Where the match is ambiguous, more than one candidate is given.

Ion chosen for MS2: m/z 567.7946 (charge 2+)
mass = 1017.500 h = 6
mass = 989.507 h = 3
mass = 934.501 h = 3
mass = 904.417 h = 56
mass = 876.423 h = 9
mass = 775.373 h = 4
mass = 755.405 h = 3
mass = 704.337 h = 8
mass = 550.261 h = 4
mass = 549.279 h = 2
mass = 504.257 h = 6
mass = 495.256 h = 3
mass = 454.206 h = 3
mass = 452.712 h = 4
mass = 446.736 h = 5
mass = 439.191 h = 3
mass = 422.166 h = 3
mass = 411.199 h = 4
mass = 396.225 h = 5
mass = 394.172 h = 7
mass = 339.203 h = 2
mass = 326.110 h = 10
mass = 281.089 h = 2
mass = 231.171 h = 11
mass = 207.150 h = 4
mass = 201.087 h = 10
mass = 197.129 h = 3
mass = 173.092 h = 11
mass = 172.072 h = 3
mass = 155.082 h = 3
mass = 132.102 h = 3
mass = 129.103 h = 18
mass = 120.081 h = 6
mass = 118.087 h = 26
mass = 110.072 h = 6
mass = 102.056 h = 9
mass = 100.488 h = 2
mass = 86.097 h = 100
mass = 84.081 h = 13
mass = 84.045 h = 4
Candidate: AEFRPSSEIV (prob. 99%)
PTMs: none; Calculated mass: 1133.5717 Da; Error: +2.6 ppm; Explained intensity: 69%; Protein match: Pleckstrin homology domain-containing family G member 3 (PLEKHG3, A1L390); Protein positions: 806-815; Taxon: Homo sapiens; Order taken from the database: A1-E2, F3-R4, P5-S7
Identified fragments: 84.045 imm E-H2O, 86.097 imm L/I, 102.056 imm E, 118.087 y1+, 120.081 imm F, 173.092 a2+, 201.087 b2+, 231.171 y2+, 452.712 b8++, 504.257 b4+, 775.373 b7+, 876.423 a8+, 904.417 b8+, 934.501 y8+, 989.507 a9+, 1017.500 b9+

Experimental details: Sampled organism(s): Homo sapiens. The sample: strain: HAP1; material: cultured cells; extract: HLA class I immunopeptides (W6/32 immunoprecipitation). Keep in mind that nobody digested this sample with a protease before measuring it. MS/MS on Q Exactive HF, fragmentation by HCD.